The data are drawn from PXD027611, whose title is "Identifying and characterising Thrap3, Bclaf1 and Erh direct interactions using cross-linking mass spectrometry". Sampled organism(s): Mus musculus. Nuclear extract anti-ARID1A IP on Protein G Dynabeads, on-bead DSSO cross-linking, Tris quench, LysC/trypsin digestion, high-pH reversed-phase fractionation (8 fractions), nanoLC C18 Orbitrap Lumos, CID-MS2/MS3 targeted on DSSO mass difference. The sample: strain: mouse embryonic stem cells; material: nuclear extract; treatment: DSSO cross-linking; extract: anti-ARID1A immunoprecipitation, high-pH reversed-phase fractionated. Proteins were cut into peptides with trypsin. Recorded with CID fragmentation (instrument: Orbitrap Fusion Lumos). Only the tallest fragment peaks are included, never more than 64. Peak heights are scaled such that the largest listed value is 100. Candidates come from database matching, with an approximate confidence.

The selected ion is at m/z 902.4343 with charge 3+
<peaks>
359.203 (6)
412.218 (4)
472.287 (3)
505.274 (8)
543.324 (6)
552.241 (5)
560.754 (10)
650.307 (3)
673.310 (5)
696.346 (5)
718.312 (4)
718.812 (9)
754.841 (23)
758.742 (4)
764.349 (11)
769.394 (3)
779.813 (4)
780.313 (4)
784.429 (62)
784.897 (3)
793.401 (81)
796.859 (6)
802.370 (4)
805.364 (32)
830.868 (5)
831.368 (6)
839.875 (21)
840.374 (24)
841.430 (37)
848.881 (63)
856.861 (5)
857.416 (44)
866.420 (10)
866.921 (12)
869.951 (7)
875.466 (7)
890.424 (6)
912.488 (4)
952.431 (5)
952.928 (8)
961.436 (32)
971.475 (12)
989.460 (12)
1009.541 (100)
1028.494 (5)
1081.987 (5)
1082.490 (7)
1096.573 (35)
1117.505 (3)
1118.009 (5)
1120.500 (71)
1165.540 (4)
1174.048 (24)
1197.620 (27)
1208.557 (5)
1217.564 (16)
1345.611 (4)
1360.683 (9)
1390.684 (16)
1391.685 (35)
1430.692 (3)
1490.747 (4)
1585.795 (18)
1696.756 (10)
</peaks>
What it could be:
1) GYMQR[+14.0157]NPQMPQYTSPQPGSALSPR | moderate, 80%
Measured neutral mass: 2704.281 Da
Peak annotations:
359.203,y3
472.287,y4
505.274,y10²⁺
543.324,y5
552.241,b9-NH3²⁺
560.754,b9²⁺
650.307,b5
673.310,b11²⁺
754.841,b12²⁺
764.349,b6
784.429,y8
793.401,y15²⁺
796.859,b13-NH3²⁺
805.364,b13²⁺
839.875,b14-H2O²⁺
840.374,b14-NH3²⁺
848.881,b14²⁺
912.488,y9
952.431,b16-H2O²⁺
952.928,b16-NH3²⁺
961.436,b16²⁺
971.475,y18²⁺
989.460,b8
1009.541,y10
1028.494,y19²⁺
1081.987,b19²⁺
1082.490,b19²⁺ isotope
1096.573,y11
1117.505,b20²⁺
1118.009,b20²⁺ isotope
1120.500,b9
1165.540,b21-NH3²⁺
1174.048,b21²⁺
1197.620,y12
1208.557,b22-H2O²⁺
1345.611,b11
1360.683,y13
1585.795,y15
1696.756,b14